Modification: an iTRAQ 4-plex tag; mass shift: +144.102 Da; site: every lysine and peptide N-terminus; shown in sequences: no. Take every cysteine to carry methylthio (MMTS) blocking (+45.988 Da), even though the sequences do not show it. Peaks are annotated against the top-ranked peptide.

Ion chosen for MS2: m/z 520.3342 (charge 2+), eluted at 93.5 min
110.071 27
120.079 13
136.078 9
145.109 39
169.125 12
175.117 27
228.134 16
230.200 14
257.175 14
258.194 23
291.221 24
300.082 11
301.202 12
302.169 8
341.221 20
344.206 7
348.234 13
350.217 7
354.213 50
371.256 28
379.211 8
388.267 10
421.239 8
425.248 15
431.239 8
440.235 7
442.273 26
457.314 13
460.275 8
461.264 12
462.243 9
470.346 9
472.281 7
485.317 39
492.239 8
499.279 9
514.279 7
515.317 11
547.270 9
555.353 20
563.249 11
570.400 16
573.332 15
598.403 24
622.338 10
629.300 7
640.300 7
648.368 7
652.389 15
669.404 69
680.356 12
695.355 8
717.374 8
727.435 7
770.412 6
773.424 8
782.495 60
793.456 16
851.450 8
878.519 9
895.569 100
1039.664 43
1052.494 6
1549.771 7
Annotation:
ion	m/z
y1	175.12
y4	442.27
y5	555.35
y6	669.40
y7	782.50
b1	258.19
b3	485.32
b4	598.40
y3-NH3	354.21
y4-NH3	425.25
y6-NH3	652.39
a1	230.20
precursor	1039.66
cleaved tag	145.11
Proposed peptide: LLNLAPVR 0.99
Calculated monoisotopic mass: 1038.6671 Da
Intensity explained: 42%
Cleavages seen: 5 of 7
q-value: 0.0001
Protein match: Sulfite reductase [NADPH] hemoprotein beta-component (cysI, B5EQW2)
Protein's organism: Acidithiobacillus ferrooxidans
Neutral mass: 1038.654 Da

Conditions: The sample material stems from Acidithiobacillus ferrooxidans ATCC 53993. Sample details: strain: ATCC 53993; material: cells; itraq mix: control (114), adapted to 100 mM CdSO4 (115), 60 min shock in 75 mM CdSO4 (116). The digestion used trypsin. Acquisition instrument: TripleTOF 5600.